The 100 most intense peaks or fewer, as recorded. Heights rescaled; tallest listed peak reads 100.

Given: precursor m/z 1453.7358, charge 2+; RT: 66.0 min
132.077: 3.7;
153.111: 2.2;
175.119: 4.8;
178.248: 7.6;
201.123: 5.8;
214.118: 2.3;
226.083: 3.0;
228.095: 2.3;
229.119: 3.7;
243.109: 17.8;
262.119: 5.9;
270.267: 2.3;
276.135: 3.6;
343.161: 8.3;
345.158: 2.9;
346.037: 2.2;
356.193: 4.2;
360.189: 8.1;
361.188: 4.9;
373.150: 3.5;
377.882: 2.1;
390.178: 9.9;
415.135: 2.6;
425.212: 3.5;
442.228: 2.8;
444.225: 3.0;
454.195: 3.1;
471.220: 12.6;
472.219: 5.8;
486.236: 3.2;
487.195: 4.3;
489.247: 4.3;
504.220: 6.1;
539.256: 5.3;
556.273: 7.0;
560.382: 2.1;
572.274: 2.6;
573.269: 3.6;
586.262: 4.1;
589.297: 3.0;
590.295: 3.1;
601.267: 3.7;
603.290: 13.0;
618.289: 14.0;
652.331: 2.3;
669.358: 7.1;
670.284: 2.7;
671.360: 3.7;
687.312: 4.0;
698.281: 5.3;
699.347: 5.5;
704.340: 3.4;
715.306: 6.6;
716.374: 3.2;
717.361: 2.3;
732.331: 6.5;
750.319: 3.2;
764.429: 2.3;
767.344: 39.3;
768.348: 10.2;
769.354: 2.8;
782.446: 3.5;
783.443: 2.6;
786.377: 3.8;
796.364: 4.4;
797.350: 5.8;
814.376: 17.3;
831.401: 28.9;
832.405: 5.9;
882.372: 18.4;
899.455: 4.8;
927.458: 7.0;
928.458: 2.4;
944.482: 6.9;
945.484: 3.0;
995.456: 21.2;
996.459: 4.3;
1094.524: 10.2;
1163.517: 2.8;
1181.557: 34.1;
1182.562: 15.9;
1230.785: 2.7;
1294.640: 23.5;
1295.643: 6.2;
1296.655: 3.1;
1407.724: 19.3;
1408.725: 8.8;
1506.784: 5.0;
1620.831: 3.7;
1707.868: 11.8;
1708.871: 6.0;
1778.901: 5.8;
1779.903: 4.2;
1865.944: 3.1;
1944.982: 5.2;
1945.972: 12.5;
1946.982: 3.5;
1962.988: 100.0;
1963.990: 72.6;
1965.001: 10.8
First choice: DINQFNVLPSASNVLLSVLDNNNSYR (prob. 99%)
Modified residues: none
Elemental formula: C126H200N36O43
Backbone bonds with an ion: 22 of 25
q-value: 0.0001
Stretches of unproven order: D1-I2, S24-Y25
Explained peaks:
ion	m/z
y1	175.119
a2	201.123
internal NV	214.118
b2	229.119
internal NQ	243.109
internal FN	262.119
internal QF	276.135
b3	343.161
internal INQ	356.193
internal FNV	361.188
internal NQF	390.178
y3	425.212
internal VLDN	442.228
b4-NH3	454.195
b4	471.220
internal QFNV	489.247
internal NQFN	504.220
y4	539.256
internal PSASNV	556.273
a5	590.295
b5-NH3	601.267
b5	618.289
a6	704.340
b6-NH3	715.306
b6	732.331
y6-NH3	750.319
y6	767.344
y6 M+1	768.348
y6 M+2	769.354
b7-NH3	814.376
b7	831.401
b7 M+1	832.405
y7	882.372
b8-NH3	927.458
b8-NH3 M+1	928.458
b8	944.482
b8 M+1	945.484
y8	995.456
y8 M+1	996.459
y9	1094.524
y10	1181.557
y10 M+1	1182.562
y11	1294.640
y11 M+1	1295.643
y11 M+2	1296.655
y12	1407.724
y12 M+1	1408.725
y13	1506.784
y14	1620.831
y15	1707.868
y15 M+1	1708.871
y16	1778.901
y16 M+1	1779.903
y17	1865.944
y18-H2O	1944.982
y18-NH3	1945.972
y18-NH3 M+1	1946.982
y18	1962.988
y18 M+1	1963.990
y18 M+2	1965.001

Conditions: Organism of origin: Prevotella intermedia ATCC 25611 = DSM 20706. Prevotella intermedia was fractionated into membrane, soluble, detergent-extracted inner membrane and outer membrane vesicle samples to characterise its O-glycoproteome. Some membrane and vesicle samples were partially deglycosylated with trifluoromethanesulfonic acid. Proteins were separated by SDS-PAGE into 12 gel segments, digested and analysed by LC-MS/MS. Sample details: strain: ATCC 25611. Cleavage enzyme: trypsin. Acquired on Orbitrap Fusion Lumos.